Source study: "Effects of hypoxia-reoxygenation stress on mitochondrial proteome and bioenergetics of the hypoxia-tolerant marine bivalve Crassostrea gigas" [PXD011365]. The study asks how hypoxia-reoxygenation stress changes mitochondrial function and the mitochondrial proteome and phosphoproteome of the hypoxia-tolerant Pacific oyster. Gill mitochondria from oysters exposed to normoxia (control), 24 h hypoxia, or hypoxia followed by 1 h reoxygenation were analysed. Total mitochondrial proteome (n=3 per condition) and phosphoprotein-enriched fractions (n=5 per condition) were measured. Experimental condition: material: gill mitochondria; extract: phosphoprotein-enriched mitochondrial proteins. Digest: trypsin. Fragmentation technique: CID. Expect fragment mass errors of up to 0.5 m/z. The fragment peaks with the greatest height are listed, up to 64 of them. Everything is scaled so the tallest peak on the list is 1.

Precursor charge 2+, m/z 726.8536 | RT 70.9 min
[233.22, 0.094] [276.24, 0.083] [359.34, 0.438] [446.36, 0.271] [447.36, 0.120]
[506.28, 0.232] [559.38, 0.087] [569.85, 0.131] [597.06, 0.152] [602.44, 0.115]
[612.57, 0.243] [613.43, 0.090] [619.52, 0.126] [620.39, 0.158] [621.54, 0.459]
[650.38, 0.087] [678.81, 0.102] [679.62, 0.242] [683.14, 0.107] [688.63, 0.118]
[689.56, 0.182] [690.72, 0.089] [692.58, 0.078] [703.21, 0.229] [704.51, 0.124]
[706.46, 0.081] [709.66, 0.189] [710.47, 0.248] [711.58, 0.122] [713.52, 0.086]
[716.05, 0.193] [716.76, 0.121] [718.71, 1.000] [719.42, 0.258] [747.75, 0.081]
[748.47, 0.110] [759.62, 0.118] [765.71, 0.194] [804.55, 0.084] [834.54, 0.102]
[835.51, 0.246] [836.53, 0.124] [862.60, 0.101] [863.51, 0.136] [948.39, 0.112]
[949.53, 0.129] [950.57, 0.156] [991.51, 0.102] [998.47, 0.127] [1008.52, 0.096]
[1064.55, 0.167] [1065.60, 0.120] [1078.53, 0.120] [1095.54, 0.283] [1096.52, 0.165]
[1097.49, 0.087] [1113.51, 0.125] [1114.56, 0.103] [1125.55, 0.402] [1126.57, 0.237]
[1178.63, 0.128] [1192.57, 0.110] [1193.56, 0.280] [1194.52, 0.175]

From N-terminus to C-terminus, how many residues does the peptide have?
It contains 12 residues.

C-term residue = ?
K = lysine.

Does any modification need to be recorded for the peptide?
Yes: propionamide on C6.

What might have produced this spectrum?
1. FIENSC[Propionamide]EIGIEK (confidence 0.90)

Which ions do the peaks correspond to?
233.22 [a2], 276.24 [y2], 446.36 [y4], 559.38 [y5], 597.06 [y10++], 688.63 [y6], 748.47 [b6-NH3], 862.60 [y7], 949.53 [y8], 1064.55 [b9], 1065.60 [b9 M+1], 1192.57 [y10]

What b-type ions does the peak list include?
b9.

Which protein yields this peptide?
Uncharacterized protein (A0A8W8NYK2), residues 126 to 137 (other genes whose proteins hold it: 2).

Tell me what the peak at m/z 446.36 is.
The signal at m/z 446.36 is annotated y4: the last 4 residues (GIEK), charge 1+.